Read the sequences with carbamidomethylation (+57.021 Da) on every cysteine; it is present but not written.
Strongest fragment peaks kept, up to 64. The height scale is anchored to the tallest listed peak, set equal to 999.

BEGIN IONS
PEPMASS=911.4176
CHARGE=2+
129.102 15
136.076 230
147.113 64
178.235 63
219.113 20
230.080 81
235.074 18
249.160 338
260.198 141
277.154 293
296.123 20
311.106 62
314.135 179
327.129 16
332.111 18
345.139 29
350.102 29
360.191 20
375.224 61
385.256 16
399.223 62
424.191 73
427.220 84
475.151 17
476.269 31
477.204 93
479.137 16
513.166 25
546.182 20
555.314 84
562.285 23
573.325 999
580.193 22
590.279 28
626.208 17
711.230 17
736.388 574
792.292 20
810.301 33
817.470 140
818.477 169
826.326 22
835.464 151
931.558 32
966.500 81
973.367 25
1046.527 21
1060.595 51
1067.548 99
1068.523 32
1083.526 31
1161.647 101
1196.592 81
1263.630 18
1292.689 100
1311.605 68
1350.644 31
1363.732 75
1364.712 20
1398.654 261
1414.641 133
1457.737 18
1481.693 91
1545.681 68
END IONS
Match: IYM[+15.9949]SDETMVYPTDIK, 99%
Modifications: oxidation on M3
Elemental formula: C80H124N16O28S2
Monoisotopic mass: 1820.8212 Da
Precursor error: -0.3 ppm
Explained intensity: 73%
Bonds covered: 13 of 14
Source protein: Protein yellow (LOC113498622, A0A7E5W1J7)
Protein positions: 344-358
Species: Trichoplusia ni
Measured neutral mass: 1820.821 Da
Order not shown by the fragments: I1-Y2
Peak identities: 129.102 (y1-H2O), 136.076 (Y immonium), 147.113 (y1), 235.074 (internal-M[+15.9949]S), 249.160 (a2), 260.198 (y2), 277.154 (b2), 296.123 (internal-PTD-H2O), 311.106 (internal-YM[+15.9949]), 314.135 (internal-PTD), 332.111 (internal-SDE), 350.102 (internal-M[+15.9949]SD), 360.191 (b3-CH4SO), 375.224 (y3), 424.191 (b3), 427.220 (internal-PTDI), 476.269 (y4), 513.166 (internal-YM[+15.9949]SD), 555.314 (y5-H2O), 573.325 (y5), 590.279 (y10-NH3(2+)), 736.388 (y6), 835.464 (y7), 966.500 (y8), 1067.548 (y9), 1196.592 (y10), 1311.605 (y11), 1398.654 (y12), 1481.693 (y13-CH4SO), 1545.681 (y13)

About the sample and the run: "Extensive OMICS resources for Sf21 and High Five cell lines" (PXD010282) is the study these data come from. Species in the dataset: Spodoptera frugiperda and Trichoplusia ni. Proteolysis was carried out with trypsin. The peak lists were processed by MaxQuant, which moves fragments of known charge to their 1+ m/z.